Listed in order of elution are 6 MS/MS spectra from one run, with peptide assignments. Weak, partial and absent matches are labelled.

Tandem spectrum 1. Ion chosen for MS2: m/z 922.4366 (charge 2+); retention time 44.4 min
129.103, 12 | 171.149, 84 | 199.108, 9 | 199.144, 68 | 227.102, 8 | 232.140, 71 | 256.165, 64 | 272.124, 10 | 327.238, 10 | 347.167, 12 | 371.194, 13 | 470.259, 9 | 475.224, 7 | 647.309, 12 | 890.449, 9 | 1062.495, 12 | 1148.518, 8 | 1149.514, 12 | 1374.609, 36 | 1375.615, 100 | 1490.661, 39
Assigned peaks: no ion series assigned
Call: unknown
Neutral mass: 1842.859 Da

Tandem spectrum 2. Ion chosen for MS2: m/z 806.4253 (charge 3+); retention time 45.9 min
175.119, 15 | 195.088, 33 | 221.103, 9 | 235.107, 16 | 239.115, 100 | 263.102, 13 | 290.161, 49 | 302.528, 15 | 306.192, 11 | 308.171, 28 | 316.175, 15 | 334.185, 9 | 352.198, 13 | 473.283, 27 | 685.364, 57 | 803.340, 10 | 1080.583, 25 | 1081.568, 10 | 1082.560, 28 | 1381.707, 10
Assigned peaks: no ion series assigned
Call: none found
Neutral mass: 2416.254 Da

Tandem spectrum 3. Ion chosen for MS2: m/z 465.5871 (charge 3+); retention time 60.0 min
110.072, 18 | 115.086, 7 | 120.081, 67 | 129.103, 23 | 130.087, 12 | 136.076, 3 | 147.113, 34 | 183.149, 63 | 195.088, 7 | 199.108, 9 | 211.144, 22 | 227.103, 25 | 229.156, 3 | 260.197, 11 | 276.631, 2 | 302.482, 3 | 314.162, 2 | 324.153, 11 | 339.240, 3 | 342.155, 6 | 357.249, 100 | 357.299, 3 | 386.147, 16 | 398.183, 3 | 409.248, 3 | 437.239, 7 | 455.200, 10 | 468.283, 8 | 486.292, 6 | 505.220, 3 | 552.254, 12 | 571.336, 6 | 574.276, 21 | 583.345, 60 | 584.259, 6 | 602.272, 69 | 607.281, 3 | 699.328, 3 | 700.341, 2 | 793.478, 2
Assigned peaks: no ion series assigned
Call: unknown
Neutral mass: 1393.739 Da

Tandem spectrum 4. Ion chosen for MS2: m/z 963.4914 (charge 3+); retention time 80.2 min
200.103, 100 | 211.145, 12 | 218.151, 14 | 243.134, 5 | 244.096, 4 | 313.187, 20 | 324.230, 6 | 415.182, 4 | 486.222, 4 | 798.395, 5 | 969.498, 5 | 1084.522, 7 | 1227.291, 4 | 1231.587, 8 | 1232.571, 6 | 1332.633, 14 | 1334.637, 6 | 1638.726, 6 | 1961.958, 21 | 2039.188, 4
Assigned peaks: no ion series assigned
Call: no confident match
Neutral mass: 2887.452 Da
Part of the spectrum fits: AQLEGDALKPLISSMTFDTKEETYAK (3+), giving 200.103 -> b2 | 218.151 -> y2 | 313.187 -> b3 | 798.395 -> b8 | 1084.522 -> y9 | 1231.587 -> y10 | 1332.633 -> y11

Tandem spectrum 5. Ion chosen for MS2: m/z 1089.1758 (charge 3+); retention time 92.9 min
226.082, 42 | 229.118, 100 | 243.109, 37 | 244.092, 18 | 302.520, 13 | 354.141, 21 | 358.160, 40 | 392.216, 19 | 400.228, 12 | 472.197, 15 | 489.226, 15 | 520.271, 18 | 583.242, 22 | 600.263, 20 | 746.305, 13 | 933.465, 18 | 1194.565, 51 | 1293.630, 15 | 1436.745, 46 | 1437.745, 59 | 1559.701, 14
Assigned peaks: no ion series assigned
Call: no reliable match
Neutral mass: 3264.506 Da
Part of the spectrum fits: DIENQYETQITQIEHEVSSSGQEVQSSAK (3+), giving 229.118 -> b2 | 358.160 -> b3 | 392.216 -> y4 | 520.271 -> y5 | 600.263 -> b5 | 933.465 -> y9 | 1194.565 -> y12 | 1293.630 -> y13

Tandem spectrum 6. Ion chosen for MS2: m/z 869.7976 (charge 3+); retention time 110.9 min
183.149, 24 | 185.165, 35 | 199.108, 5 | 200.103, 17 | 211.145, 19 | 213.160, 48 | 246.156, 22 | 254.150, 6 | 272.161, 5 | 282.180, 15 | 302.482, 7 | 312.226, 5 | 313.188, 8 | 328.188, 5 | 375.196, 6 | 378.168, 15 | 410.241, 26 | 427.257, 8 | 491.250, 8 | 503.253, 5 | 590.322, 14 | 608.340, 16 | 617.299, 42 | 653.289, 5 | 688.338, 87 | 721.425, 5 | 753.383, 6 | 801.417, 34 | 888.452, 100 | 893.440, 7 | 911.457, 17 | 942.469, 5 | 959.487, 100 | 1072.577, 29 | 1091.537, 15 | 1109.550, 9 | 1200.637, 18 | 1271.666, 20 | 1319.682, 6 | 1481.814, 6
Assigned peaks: no ion series assigned
Call: no confident match
Neutral mass: 2606.371 Da

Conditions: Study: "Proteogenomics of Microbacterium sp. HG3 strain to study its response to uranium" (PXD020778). The sample derives from Microbacterium sp. The study examines the proteome of Microbacterium sp. HG3 exposed to 10 µM uranyl nitrate compared with unexposed control cultures. Samples were taken 30 min, 4 h and 24 h after exposure, and spectra were searched against a protein database derived from the strain's complete genome. The sample: strain: HG3. Peptides were generated by digestion with trypsin. Measurements were performed with Q Exactive HF as the instrument.